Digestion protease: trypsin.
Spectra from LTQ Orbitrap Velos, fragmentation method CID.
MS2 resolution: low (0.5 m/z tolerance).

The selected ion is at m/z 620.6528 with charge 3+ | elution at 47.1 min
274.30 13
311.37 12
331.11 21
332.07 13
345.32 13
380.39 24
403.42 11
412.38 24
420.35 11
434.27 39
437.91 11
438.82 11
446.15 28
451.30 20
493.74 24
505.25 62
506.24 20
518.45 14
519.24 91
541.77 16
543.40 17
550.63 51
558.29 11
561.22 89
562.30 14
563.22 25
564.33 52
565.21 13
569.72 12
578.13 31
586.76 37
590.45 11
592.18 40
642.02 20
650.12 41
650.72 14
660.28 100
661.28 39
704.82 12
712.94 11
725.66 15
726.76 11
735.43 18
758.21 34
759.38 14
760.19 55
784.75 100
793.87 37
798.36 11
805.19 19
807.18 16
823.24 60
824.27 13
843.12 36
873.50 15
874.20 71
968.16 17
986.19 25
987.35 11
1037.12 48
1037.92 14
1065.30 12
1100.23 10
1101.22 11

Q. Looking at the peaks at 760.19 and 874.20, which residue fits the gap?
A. The match is asparagine (N): gap 114.01, residue mass 114.04.

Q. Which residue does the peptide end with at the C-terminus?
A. It is arginine (R).

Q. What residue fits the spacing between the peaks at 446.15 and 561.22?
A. Spacing 115.07 -> aspartate (D), residue mass 115.03.

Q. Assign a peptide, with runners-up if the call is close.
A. [+304.2054]-SGDPVNYYVDTAVR
Estimated confidence: near certain

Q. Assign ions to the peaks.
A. b12-18(2+) (784.75) | y6 (660.28) | b7(2+) (519.24) | y5 (561.22) | b6 (874.20) | y7 (823.24) | b5 (760.19) | b3 (564.33) | y9(2+) (550.63) | b9(2+) (650.12) | b12(2+) (793.87) | b13(2+) (843.12) | b11(2+) (758.21) | y4 (446.15) | y8 (986.19) | y8(2+) (493.74) | y7(2+) (412.38) | y5 13C (562.30) | b3 13C (565.21) | y7 13C (824.27) | y8 13C (987.35) | y9 (1100.23)

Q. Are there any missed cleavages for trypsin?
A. It has none.

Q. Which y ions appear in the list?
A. y4, y5, y6, y7, y8 and y9.